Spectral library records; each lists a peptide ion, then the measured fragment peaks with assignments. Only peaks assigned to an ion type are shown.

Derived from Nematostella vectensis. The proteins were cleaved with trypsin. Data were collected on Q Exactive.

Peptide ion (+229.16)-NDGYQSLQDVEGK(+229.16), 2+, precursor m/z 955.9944
[230.169 1000] = intact tag
[344.211 215] = b1
[376.273 233] = y1
[433.295 604] = y2
[459.238 688] = b2
[516.260 119] = b3
[562.337 269] = y3
[651.325 153] = a4
[661.405 344] = y4
[679.322 152] = b4
[776.430 127] = y5
[807.378 212] = b5
[894.412 119] = b6
[904.490 89] = y6
[1007.491 71] = b7
[1104.606 137] = y8
[1215.639 79] = y9-NH3
[1250.579 188] = b9
[1452.749 70] = y11
Confidence in the match: 99%

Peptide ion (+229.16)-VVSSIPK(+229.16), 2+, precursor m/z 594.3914
[230.169 806] = intact tag
[301.242 237] = a1
[329.237 367] = b1
[376.274 150] = y1
[400.310 40] = a2
[428.306 159] = b2
[473.327 1000] = y2
[515.337 99] = b3
[574.373 33] = a4
[584.357 80] = b4-H2O
[585.385 44] = parent-H2O 2+
[586.411 46] = y3
[602.369 304] = b4
[673.444 50] = y4
[687.457 87] = a5
[697.441 99] = b5-H2O
[715.452 277] = b5
[760.473 166] = y5
[859.541 187] = y6
Confidence in the match: 99%